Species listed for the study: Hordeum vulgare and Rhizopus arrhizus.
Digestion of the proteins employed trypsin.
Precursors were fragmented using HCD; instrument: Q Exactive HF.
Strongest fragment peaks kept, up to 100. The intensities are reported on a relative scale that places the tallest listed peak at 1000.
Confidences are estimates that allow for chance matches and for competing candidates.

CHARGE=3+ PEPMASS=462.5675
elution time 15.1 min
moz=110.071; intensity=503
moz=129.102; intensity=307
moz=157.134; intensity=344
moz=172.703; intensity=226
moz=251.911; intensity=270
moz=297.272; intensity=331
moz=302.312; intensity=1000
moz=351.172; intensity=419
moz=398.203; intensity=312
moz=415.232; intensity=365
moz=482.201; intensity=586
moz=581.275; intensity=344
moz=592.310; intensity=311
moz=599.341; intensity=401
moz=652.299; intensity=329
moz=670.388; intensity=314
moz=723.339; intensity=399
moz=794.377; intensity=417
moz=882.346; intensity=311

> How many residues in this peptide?
It has 13 residues.

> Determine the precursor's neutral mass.
1384.681 Da, obtained as 3 × (m/z − 1.00728).

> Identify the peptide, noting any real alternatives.
NTHEVAAAIQGM[+15.9949]K - 0.99

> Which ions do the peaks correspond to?
immonium H (110.071), y1-18 (129.102), y3 (351.172), y4-64 (415.232), b4 (482.201), b5 (581.275), y5 (592.310), b6 (652.299), y7-64 (670.388), b7 (723.339), b8 (794.377)

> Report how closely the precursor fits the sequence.
The expected m/z is 462.5662, making the error +2.7 ppm.

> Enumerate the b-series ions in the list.
b4, b5, b6, b7 and b8.

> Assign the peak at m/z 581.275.
m/z 581.275 = b5; the first 5 residues (NTHEV), charge 1+.

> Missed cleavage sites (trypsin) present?
There are none.